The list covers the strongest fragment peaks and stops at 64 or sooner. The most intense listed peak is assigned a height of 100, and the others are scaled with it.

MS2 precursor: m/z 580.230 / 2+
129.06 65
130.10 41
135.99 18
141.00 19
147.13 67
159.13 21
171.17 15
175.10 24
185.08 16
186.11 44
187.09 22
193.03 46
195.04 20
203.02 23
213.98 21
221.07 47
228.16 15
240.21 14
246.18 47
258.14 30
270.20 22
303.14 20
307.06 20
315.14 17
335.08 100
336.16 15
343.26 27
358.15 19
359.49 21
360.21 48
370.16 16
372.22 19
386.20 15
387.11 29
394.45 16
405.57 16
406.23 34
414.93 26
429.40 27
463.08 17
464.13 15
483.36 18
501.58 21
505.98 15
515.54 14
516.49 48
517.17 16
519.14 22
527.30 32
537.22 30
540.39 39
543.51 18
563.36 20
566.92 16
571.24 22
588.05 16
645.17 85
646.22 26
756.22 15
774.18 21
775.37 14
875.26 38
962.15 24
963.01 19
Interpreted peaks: 147.13: y1 +K, 519.14: y4 +DQE, 372.22: y6 2+ +GS[Phospho], 756.22: b7, 129.06: y1-H2O, 386.20: y3-H2O, 645.17: y6-H3PO4, 774.18: y7-H3PO4, 875.26: y8-H3PO4, 270.20: b3-H2O, 159.13: a2, 571.24: prec-H2O 2+, 646.22: y6-H3PO4 M+1
Proposed peptides:
1. VSTEGS[Phospho]DQEK 80%
2. VST[Phospho]EGSDQEK 15%
The peaks do not settle the modification site.

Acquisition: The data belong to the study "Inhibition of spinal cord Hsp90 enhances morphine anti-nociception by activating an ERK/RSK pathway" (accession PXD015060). The analysed material came from Mus musculus. The peptides were measured on Orbitrap Fusion Lumos. Fragment masses are of low resolution, good to about 0.5 m/z.